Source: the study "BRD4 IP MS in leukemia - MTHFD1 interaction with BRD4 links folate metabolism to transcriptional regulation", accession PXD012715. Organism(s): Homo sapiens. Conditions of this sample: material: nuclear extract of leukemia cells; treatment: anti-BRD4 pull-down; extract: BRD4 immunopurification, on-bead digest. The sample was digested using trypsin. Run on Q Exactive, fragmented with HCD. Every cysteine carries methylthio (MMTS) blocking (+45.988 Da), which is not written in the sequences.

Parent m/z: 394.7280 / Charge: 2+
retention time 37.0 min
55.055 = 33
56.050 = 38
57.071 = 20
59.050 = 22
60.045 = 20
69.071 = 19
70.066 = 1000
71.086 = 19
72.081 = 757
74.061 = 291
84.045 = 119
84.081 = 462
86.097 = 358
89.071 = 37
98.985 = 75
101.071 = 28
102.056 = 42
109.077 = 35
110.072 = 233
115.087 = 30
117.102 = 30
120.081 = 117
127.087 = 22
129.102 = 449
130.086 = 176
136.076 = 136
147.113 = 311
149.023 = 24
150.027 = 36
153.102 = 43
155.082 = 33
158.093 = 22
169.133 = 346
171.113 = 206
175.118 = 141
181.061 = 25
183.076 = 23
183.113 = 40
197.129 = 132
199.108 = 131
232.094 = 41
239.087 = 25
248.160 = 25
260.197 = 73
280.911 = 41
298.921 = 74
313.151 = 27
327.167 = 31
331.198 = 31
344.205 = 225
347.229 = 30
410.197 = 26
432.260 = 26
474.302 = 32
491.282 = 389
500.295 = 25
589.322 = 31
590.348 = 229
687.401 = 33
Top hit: TPVSGSLK, 99%
Modified residues: none; Theoretical neutral mass: 787.4440 Da; Mass error: -3.2 ppm; Bonds covered: 6 of 7; Species: Homo sapiens; Order taken from the database: S4-G5
Assigned peaks: imm(S) 60.045; imm(P) 70.066; imm(V) 72.081; a1 74.061; imm(K-NH3) 84.081; imm(L/I) 86.097; y1-H2O 129.102; y1-NH3 130.086; y1 147.113; int. PV-CO 169.133; a2 171.113; int. PV 197.129; b2 199.108; int. SGS 232.094; y2 260.197; y7 2+ 344.205; y3 347.229; y5 491.282; y6 590.348; y7 687.401